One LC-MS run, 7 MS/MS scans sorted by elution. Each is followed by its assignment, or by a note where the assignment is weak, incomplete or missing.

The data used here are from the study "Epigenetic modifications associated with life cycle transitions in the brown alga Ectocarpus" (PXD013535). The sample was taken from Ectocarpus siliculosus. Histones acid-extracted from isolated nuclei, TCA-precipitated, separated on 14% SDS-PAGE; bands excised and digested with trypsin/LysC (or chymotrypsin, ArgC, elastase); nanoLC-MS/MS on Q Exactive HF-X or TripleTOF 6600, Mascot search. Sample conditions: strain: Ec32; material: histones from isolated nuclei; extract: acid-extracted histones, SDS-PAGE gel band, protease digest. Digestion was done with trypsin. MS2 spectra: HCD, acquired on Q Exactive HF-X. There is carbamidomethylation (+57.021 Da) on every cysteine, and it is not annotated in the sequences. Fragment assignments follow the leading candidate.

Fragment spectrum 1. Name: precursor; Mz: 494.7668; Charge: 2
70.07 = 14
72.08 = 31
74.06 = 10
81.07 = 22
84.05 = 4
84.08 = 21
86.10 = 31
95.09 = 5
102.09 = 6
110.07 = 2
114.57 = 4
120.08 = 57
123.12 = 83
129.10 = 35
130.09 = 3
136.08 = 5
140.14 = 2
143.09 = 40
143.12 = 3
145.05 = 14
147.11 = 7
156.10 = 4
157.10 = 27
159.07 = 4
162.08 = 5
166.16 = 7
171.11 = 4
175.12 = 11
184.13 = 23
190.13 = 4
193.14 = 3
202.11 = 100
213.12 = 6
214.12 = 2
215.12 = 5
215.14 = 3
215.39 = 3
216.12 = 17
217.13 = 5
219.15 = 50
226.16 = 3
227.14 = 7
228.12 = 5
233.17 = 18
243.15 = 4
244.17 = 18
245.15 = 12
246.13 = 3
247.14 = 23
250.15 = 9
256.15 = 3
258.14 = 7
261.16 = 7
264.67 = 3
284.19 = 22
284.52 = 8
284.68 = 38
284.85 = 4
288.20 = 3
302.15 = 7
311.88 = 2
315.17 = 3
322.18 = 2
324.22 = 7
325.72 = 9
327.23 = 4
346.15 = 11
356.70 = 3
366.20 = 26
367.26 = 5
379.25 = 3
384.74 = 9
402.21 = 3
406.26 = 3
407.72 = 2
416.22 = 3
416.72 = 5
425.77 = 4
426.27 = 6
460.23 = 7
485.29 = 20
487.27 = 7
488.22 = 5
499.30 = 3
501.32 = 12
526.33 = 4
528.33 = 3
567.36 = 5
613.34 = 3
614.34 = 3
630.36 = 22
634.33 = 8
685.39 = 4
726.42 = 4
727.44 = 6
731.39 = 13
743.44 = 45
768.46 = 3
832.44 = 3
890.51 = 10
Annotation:
  147.11 y1 +K
  244.17 y2 +P
  487.27 y4 +GW
  634.33 y5 +F
  731.39 y6 +P
  366.20 y6++
  832.44 y7 +T
  416.72 y7++
  157.10 b2 +GV
  258.14 b3 +T
  130.09 y1-NH3
  226.16 y2-H2O
  227.14 y2-NH3
  407.72 y7-H2O++
  129.10 a2
  302.15 int. PFG
  70.07 Imm-P
  72.08 Imm-V
  74.06 Imm-T
  84.08 Imm-K-NH3
  120.08 Imm-F
Putative peptide: GVTPFGWPK
Chance of being right: 85%

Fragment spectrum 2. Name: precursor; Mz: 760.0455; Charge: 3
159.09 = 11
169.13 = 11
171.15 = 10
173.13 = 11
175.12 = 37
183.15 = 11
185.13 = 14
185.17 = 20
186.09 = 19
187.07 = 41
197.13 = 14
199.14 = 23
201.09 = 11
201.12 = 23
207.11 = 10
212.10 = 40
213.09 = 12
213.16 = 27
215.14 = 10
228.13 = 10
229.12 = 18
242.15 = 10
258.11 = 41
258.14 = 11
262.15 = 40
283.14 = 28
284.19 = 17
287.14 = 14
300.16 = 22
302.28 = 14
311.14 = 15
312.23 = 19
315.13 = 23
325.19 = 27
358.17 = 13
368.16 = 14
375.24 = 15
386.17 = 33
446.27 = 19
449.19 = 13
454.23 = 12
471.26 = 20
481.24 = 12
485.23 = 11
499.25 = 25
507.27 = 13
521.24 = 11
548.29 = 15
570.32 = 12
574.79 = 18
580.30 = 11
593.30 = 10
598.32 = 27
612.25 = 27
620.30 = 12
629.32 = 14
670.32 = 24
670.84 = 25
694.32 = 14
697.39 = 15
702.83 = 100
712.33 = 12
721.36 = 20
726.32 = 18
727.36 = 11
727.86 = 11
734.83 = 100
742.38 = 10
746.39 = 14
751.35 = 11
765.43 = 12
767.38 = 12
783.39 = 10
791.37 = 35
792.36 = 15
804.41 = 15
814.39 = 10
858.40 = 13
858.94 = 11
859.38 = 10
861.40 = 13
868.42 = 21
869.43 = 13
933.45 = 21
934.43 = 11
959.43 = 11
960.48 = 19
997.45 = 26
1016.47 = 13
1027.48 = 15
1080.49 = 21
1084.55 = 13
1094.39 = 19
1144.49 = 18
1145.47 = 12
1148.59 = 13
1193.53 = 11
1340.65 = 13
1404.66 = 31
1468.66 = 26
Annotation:
  175.12 y1 +R
  262.15 y2 +S
  375.24 y3 +L
  446.27 y4 +A
  868.42 y7 +M(+31.99)QM
  997.45 y8 +E
  1144.49 y9 +M(+15.99)
  1468.66 y12 +PNL
  734.83 y12++
  791.37 y13++ +L
  186.09 b3 +GAG
  315.13 b4 +E
  386.17 b5 +A
  499.25 b6 +I
  598.32 b7 +V
  697.39 b8 +V
  1080.49 y9-CH4SO
  1404.66 y12-CH4SO
  702.83 y12-CH4SO++
  726.32 y12-NH3++
  368.16 b5-H2O
  481.24 b6-H2O
  287.14 a4
  358.17 a5
  471.26 a6
  258.11 int. AGE
  312.23 int. IVV
  325.19 int. LPN
Putative peptide: GAGEAIVVLPNLM(+15.99)EM(+31.99)QMALSR
Chance of being right: 45%
Also possible: GAGEAIVVLPNLM(+15.99)EMQM(+31.99)ALSR (35%); GAGEAIVVLPNLMEM(+31.99)QM(+15.99)ALSR (10%)
The fragments leave the site open.

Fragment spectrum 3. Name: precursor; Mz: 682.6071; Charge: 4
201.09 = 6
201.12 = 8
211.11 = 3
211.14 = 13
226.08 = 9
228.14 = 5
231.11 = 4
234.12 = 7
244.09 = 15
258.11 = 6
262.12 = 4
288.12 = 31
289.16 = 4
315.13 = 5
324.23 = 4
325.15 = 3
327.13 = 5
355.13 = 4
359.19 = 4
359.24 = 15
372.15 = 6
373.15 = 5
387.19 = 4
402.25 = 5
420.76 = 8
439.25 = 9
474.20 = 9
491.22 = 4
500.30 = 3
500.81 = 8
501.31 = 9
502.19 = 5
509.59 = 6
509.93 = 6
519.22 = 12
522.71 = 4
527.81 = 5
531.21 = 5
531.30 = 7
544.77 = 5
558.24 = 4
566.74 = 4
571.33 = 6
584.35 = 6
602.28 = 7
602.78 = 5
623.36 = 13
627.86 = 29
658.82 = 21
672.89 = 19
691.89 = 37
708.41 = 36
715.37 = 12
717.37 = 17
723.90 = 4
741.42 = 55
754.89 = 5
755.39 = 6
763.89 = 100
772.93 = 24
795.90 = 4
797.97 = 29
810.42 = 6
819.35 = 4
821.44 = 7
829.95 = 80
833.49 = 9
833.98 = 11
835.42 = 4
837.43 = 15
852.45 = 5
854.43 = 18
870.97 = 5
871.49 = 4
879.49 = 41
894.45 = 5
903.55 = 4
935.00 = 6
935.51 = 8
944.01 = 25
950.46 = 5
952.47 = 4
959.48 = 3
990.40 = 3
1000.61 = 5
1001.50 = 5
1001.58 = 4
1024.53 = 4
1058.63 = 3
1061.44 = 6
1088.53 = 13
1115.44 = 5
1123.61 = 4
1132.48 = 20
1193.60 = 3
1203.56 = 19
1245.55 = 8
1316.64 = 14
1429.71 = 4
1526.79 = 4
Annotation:
  359.24 y3 +IAR
  571.33 y5 +PD
  420.76 y7++ +RL
  527.81 y9++ +VD
  584.35 y10++ +I
  627.86 y11++ +S
  691.89 y12++ +Q
  741.42 y13++ +V
  797.97 y14++ +I
  833.49 y15++ +A
  819.35 b7
  990.40 b9 +GN
  1061.44 b10 +A
  1132.48 b11 +A
  566.74 b11++
  1245.55 b12 +I
  522.71 b10-NH3++
  1115.44 b11-NH3
  558.24 b11-NH3++
  439.25 int. LPDI
  833.98 y15++ 13C
Putative peptide: GDSFQHFGNAAIVQSIVDRLPDIAR isolated at M+1
Chance of being right: 99%

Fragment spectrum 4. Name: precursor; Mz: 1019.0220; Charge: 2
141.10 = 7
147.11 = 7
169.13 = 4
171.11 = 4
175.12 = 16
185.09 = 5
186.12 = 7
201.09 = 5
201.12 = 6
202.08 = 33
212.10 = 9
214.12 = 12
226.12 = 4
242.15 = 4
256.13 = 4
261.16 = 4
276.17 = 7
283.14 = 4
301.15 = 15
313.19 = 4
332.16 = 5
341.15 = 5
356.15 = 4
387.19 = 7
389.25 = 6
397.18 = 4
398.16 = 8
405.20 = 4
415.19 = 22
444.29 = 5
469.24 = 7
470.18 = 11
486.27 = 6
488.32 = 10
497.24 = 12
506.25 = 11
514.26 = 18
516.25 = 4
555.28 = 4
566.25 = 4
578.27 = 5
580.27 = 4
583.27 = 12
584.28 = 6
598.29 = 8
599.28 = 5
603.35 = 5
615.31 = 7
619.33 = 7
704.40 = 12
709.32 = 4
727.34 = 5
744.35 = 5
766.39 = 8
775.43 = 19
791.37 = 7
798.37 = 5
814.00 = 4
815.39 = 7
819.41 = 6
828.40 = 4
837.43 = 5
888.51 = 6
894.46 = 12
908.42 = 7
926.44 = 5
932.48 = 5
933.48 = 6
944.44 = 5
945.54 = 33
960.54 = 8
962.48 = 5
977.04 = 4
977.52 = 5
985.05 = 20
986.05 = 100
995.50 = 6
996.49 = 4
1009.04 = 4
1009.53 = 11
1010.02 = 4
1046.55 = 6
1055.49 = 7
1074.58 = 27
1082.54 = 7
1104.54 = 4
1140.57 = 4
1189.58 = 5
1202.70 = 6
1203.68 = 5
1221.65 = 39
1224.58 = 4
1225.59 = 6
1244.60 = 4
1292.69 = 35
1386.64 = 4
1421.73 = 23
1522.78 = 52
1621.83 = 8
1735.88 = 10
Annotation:
  175.12 y1 +R
  276.17 y2 +T
  389.25 y3 +I
  488.32 y4 +V
  603.35 y5 +D
  704.40 y6 +T
  775.43 y7 +A
  888.51 y8 +L
  945.54 y9 +G
  1074.58 y10 +E
  1221.65 y11 +F
  1292.69 y12 +A
  1421.73 y13 +E
  1522.78 y14 +T
  1621.83 y15 +V
  1735.88 y16 +N
  202.08 b2 +SN
  301.15 b3 +V
  415.19 b4 +N
  514.26 b5 +V
  615.31 b6 +T
  744.35 b7 +E
  815.39 b8 +A
  283.14 b3-H2O
  397.18 b4-H2O
  398.16 b4-NH3
  497.24 b5-NH3
  598.29 b6-NH3
  798.37 b8-NH3
  944.44 b9-H2O
  486.27 a5
  1009.53 parent-H2O++
  1010.02 parent-NH3++
  171.11 int. GL
  186.12 int. NV-CO
  201.09 int. EA
  201.12 int. VT
  214.12 int. NV
  242.15 int. GLA
  313.19 int. VNV
Putative peptide: SNVNVTEAFEGLATDVITR isolated at M+1
Chance of being right: 99%

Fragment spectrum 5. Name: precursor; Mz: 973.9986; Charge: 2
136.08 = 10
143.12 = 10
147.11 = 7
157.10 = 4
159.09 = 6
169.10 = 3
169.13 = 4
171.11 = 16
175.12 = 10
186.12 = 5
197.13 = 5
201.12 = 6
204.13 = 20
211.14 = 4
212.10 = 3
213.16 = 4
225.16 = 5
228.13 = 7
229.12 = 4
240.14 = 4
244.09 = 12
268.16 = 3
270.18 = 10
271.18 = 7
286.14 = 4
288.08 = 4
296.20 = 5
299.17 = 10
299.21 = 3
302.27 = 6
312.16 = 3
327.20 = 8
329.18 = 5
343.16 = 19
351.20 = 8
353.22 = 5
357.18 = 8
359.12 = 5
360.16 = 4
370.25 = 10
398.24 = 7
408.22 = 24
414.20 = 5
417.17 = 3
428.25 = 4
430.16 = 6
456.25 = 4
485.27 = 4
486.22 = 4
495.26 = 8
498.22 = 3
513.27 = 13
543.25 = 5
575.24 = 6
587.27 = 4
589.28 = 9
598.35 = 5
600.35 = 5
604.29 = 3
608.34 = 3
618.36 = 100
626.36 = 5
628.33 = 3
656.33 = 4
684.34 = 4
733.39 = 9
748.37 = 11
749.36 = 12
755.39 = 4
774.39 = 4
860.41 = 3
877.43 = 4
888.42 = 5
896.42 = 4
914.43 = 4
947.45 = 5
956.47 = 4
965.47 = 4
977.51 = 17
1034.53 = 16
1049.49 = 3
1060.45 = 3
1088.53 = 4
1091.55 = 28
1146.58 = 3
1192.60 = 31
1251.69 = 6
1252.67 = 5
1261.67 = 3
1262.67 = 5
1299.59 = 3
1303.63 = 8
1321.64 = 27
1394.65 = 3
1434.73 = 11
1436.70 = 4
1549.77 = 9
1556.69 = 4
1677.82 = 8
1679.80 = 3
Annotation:
  147.11 y1 +K
  204.13 y2 +G
  351.20 y3 +F
  408.22 y4 +G
  618.36 y6 +PL
  733.39 y7 +D
  977.51 y9 +PF
  1034.53 y10 +G
  1091.55 y11 +G
  1192.60 y12 +T
  1321.64 y13 +E
  1434.73 y14 +I
  1549.77 y15 +D
  1677.82 y17 +GA
  171.11 b2 +GL
  270.18 b3 +V
  327.20 b4 +G
  398.24 b5 +A
  513.27 b6 +D
  755.39 b8 +IE
  186.12 y2-H2O
  1303.63 y13-H2O
  495.26 b6-H2O
  608.34 b7-H2O
  143.12 a2
  299.21 a4
  370.25 a5
  485.27 a6
  965.47 parent-NH3++
  157.10 int. VG
  201.12 int. DI-CO
  211.14 int. PL
  212.10 int. GGP
  213.16 int. LV
  228.13 int. VGA
  229.12 int. DI
  244.09 int. GAD
  268.16 int. PLG
  343.16 int. VGAD
  357.18 int. GADI
  360.16 int. PFD
Putative peptide: GLVGADIETGGPFDPLGFGK
Chance of being right: 99%

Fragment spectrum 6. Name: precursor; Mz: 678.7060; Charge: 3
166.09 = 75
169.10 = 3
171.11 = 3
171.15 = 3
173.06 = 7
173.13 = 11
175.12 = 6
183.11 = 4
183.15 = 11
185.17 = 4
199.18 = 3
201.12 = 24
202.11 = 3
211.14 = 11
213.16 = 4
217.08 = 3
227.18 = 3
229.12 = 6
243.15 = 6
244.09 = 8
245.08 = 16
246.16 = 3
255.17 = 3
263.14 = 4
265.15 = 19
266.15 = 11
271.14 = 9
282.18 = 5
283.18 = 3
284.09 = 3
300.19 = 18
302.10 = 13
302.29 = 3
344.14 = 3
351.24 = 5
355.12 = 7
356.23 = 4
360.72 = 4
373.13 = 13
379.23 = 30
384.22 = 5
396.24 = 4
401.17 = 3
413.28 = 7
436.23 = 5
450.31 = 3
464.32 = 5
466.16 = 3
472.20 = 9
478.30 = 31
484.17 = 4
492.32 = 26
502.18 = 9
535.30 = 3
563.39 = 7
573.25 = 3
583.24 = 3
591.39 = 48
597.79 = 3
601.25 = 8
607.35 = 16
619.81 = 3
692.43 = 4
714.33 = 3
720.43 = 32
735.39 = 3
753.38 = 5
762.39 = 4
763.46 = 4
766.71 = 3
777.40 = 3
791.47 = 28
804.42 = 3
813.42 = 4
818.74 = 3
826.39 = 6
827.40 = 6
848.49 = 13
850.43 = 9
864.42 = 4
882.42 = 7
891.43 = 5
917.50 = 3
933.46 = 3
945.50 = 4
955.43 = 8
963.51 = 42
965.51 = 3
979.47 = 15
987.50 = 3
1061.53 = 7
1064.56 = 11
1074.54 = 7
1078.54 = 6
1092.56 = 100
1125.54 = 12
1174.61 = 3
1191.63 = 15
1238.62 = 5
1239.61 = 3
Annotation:
  175.12 y1 +R
  246.16 y2 +A
  436.23 y3 +W(+3.99)
  535.30 y4 +V
  826.39 y7 +M(+15.99)GS
  955.43 y8 +E
  1125.54 y10 +GL
  1238.62 y11 +I
  619.81 y11++
  917.50 y18++
  201.12 b2 +SL
  300.19 b3 +V
  413.28 b4 +L
  762.39 y7-CH4SO
  891.43 y8-CH4SO
  1061.53 y10-CH4SO
  183.11 b2-H2O
  282.18 b3-H2O
  173.13 a2
Putative peptide: SLVLIGGGVIGLEM(+15.99)GSVW(+3.99)AR
Chance of being right: 40%

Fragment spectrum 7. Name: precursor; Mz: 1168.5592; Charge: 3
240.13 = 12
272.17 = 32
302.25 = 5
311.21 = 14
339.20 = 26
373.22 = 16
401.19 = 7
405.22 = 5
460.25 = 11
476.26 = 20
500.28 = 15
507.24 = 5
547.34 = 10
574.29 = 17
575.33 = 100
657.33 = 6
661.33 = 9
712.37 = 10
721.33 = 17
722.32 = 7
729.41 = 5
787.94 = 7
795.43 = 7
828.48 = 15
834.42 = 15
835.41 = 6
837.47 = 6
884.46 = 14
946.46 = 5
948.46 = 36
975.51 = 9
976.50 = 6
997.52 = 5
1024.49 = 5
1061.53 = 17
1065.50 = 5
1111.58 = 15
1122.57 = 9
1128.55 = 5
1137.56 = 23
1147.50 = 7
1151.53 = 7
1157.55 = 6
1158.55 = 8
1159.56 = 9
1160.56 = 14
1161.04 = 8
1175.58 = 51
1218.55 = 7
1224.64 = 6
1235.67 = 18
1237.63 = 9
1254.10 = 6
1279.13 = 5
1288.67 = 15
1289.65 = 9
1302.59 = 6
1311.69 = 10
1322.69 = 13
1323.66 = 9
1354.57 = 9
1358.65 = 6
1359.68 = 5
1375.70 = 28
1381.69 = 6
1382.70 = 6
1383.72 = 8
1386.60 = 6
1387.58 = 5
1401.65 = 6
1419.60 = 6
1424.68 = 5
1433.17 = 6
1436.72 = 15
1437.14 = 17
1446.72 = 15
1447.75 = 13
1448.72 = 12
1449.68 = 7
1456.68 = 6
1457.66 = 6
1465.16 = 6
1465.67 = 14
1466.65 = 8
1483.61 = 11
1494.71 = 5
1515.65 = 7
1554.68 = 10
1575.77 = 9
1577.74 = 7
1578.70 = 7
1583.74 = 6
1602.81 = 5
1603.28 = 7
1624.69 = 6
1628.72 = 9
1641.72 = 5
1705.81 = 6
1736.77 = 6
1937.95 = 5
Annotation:
  272.17 y2 +PR
  373.22 y3 +T
  460.25 y4 +S
  574.29 y5 +N
  721.33 y6 +M(+15.99)
  834.42 y7 +L
  948.46 y8 +N
  1061.53 y9 +L
  1175.58 y10 +N
  1288.67 y11 +I
  1375.70 y12 +S
  1446.72 y13 +A
  1575.77 y14 +E
  1465.16 y27++
  405.22 b4
  476.26 b5 +A
  575.33 b6 +V
  729.41 b8 +PG
  828.48 b9 +V
  1583.74 b16
  1465.67 b28++
  657.33 y6-CH4SO
  884.46 y8-CH4SO
  1111.58 y10-CH4SO
  1158.55 y10-NH3
  1358.65 y12-NH3
  1433.17 y27-CH4SO++
  1456.68 b28-H2O++
  547.34 a6
  240.13 int. PAA
  339.20 int. VPAA
  1159.56 y10-NH3 13C
Putative peptide: HVPAAVPGVM(+31.99)FLSGGMSEEEASINLNLM(+15.99)NSTPR
Chance of being right: 55%
Also possible: HVPAAVPGVMFLSGGM(+31.99)SEEEASINLNLM(+15.99)NSTPR (30%)
The fragments leave the site open.